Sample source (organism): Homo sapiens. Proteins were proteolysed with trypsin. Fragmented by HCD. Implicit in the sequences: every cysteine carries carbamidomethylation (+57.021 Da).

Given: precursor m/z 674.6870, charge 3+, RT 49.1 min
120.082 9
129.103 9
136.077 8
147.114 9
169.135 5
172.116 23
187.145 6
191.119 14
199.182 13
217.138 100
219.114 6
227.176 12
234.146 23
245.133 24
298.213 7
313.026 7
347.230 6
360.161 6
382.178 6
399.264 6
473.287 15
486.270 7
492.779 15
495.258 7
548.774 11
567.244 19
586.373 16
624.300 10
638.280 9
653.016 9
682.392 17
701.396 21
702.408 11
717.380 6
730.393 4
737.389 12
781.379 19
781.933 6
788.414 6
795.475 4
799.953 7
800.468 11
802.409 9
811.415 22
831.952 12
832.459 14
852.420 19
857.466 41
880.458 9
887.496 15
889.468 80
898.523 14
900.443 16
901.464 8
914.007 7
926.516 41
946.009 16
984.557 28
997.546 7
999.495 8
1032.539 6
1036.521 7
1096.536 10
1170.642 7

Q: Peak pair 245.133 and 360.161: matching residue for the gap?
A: A residue mass of 115.027, that of aspartate (D), matches the observed gap of 115.028.

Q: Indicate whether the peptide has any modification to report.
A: Yes. Mods: oxidation on M14.

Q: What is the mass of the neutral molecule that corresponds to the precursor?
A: Taking the proton mass 1.00728 off the m/z and then multiplying by 3 gives 2021.039 Da.

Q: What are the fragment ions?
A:
147.114 → y1
234.146 → y2
347.230 → y3
781.379 → y7
852.420 → y8
999.495 → y9
1096.536 → y10
548.774 → y10^2
831.952 → y15^2
889.468 → y16^2
946.009 → y17^2
245.133 → b2
360.161 → b3
730.393 → b6
926.516 → b8
1170.642 → b10
129.103 → y1-H2O
717.380 → y7-CH4SO
788.414 → y8-CH4SO
1032.539 → y10-CH4SO
799.953 → y15-CH4SO^2
857.466 → y16-CH4SO^2
880.458 → y16-H2O^2
914.007 → y17-CH4SO^2
217.138 → a2
898.523 → a8
191.119 → internal-FA-CO
219.114 → internal-FA
486.270 → internal-DTLR
120.082 → imm(F)
832.459 → y15^2 13C

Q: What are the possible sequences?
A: MIDTLRPVPFASEM[+15.9949]AISK (high, 99%)

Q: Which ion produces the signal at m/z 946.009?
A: You are looking at y17^2 at m/z 946.009, which corresponds to the last 17 residues (IDTLRPVPFASEMAISK), charge 2+.